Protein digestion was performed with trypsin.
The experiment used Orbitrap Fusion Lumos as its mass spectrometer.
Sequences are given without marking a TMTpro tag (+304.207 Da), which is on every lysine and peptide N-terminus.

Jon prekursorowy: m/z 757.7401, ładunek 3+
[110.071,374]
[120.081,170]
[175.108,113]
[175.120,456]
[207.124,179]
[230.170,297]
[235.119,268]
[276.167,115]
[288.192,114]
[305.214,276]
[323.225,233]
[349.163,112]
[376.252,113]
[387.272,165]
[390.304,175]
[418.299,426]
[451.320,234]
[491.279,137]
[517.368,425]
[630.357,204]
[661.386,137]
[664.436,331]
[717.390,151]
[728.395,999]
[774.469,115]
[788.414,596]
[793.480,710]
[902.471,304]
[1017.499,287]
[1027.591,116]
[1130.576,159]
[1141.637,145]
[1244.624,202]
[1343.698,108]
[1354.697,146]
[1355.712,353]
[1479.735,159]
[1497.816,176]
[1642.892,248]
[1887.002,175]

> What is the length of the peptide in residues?
Number of residues: 18.

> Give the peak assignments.
  110.071 imm. H
  120.081 imm. F
  175.120 y1
  207.124 int. PH-CO
  235.119 int. PH
  305.214 tag ion
  349.163 int. PHN
  390.304 a1
  418.299 b1
  517.368 b2
  630.357 y6
  664.436 b3
  717.390 y7
  793.480 b4
  902.471 y9
  1017.499 y10
  1027.591 b6
  1130.576 y11
  1141.637 b7
  1244.624 y12

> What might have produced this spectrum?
{"IVFEPHNIDNASPATVSR": "secure, 99%"}